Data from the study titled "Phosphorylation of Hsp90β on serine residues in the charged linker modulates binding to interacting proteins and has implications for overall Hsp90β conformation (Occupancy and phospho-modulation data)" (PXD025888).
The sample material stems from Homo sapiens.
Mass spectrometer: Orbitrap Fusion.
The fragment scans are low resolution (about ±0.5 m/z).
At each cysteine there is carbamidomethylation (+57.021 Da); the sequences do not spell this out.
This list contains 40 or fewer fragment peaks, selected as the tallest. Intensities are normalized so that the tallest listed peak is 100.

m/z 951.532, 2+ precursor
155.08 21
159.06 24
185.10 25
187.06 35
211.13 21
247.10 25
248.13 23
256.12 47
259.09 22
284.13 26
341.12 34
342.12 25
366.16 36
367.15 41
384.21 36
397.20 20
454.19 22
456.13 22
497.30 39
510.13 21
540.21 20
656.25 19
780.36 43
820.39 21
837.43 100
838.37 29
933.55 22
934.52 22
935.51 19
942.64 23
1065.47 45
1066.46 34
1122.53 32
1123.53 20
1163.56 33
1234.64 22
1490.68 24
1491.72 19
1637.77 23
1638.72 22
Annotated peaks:
y1: 155.08
immonium W: 159.06
b2-H2O: 247.10
y2: 256.12
y3-H2O: 366.16
y3-NH3: 367.15
a3 or y3: 384.21
y4: 497.30
b5: 540.21
y6: 780.36
y7-NH3: 820.39
y7: 837.43
y7 13C: 838.37
y8-NH3: 933.55
b9-H2O: 934.52
precursor-H2O 2+: 942.64
b10: 1065.47
b10 13C: 1066.46
b11: 1122.53
b11 13C: 1123.53
y10: 1163.56
y11: 1234.64
y14: 1490.68
y14 13C: 1491.72
y15: 1637.77
y15 13C: 1638.72
Proposed sequence: K[+8.0142]QFGAQANVIGPWIQTK[+8.0142] (almost certain, 99%)
Chemical formula: C75[13C]12H136N20[15N]4O23
Calculated mass: 1901.0494 Da
Bond coverage: 10 of 16
Organism: Homo sapiens
Observed mass: 1901.049 Da